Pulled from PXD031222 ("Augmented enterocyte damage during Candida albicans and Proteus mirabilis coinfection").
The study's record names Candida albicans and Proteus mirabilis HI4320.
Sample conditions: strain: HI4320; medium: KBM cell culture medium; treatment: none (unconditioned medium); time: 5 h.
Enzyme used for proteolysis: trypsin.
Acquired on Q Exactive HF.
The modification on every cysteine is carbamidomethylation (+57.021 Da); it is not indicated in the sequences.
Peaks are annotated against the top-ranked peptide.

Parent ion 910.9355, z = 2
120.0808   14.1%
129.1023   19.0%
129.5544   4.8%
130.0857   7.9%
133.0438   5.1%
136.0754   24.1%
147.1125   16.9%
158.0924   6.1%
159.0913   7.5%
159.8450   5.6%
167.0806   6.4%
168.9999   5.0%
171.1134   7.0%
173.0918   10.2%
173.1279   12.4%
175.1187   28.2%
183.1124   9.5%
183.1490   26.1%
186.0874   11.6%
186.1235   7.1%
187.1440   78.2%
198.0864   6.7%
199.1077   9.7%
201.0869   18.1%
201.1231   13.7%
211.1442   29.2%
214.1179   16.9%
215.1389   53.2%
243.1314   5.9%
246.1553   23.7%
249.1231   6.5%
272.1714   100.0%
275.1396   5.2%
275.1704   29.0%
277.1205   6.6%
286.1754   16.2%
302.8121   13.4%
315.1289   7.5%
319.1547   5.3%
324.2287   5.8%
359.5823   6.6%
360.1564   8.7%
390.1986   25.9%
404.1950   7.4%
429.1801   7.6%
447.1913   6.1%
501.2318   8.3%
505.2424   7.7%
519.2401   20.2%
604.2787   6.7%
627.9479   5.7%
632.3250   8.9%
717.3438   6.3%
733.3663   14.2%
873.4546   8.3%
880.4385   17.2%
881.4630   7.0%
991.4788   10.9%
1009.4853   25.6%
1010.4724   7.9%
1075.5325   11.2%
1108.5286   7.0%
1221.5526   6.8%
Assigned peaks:
175.1187,y(1) +R
246.1553,y(2) +A
604.2787,y(5) +GWD
873.4546,y(8) +VGL
1075.5325,y(10) +AM
201.0869,b(2) +EA
158.0924,y(1)-NH3
173.0918,a(2)
159.0913,immonium W
Best match: EAPTM(ox)TVAMVGLGWDAR
Chance of being right: 85%
Runners-up: EAPTMTVAM(ox)VGLGWDAR, probability 5%
Positional isomers that this scan does not fully resolve.
PTMs: oxidation on M5
Elemental formula: C78H125N21O25S2
Theoretical neutral mass: 1819.8597 Da
Precursor error: -1.8 ppm
Cleavages seen: 6 of 16
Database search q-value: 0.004
Protein match: Tellurite resistance protein (terE, B4EW71)
Position in protein: 16-32
Species: Proteus mirabilis